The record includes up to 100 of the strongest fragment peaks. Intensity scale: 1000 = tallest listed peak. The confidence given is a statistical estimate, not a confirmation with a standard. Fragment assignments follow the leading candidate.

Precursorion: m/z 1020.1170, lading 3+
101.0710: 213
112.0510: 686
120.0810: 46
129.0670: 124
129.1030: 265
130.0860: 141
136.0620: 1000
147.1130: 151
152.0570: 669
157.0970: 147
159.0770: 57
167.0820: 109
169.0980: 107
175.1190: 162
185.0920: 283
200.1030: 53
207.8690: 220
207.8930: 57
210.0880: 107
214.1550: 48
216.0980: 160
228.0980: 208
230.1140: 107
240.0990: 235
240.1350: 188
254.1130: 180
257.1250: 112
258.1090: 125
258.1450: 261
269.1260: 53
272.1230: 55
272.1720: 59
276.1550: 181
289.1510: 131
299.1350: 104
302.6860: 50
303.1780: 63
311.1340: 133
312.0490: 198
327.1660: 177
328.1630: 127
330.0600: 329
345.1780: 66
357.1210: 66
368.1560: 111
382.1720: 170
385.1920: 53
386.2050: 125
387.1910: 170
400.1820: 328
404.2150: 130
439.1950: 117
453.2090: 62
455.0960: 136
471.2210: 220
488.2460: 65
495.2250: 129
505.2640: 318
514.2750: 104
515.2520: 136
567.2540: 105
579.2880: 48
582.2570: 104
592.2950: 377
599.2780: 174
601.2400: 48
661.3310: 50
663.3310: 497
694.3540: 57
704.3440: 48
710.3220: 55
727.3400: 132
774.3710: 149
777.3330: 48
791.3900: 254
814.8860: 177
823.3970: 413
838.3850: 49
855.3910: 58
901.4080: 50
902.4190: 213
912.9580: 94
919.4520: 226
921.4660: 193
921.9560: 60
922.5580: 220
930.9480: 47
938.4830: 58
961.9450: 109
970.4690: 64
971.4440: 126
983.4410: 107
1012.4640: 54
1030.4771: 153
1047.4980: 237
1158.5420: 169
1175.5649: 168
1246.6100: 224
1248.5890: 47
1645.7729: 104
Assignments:
101.0710	imm. Q
129.1030	y1-18
130.0860	y1-17
147.1130	y1
159.0770	b2
228.0980	b3-18
254.1130	internal PSS-18
258.1450	y2-18
272.1230	internal PSS
276.1550	y2
327.1660	b4-18
328.1630	internal QAQ
345.1780	b4
386.2050	y3-18
387.1910	y3-17
400.1820	internal PSSQ
404.2150	y3
471.2210	internal PSSQA
505.2640	y4
515.2520	y9-18^2
579.2880	y10-18^2
592.2950	y5
599.2780	b7-18
663.3310	y6
774.3710	y7-17
777.3330	b8
791.3900	y7
814.8860	y15-17^2
823.3970	y15^2
902.4190	y8-17
919.4520	y8
1030.4771	y9-17
1047.4980	y9
1158.5420	y10-17
1175.5649	y10
1246.6100	y11
1645.7729	y15
Peptide call: ASSVASNC[+57.0215]S[+79.9663]VEQIPSSQAQQQQASTQEK
Probability: 0.50
Lower-ranked matches: ASSVAS[+79.9663]NC[+57.0215]SVEQIPSSQAQQQQASTQEK 0.45
Same sequence; the site is what is uncertain.
Source protein: Telomere-associated protein Rif1 N-terminal domain-containing protein (NCU02789, Q7SD73) | Position in protein: 1584-1611 | Taxon: Neurospora crassa | Neutral mass: 3057.329 Da

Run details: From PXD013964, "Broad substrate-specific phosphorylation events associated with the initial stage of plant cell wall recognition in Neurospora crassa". The sample comes from Neurospora crassa. Sample details: strain: FGSC 2489; genotype: wild type; medium: Vogel's salts, pre-grown on 2% sucrose; treatment: D-glucose; dose: 2 mM; time: 2 minute; extract: IMAC phosphopeptide enrichment. Protein cleavage by trypsin. Acquired on Q Exactive.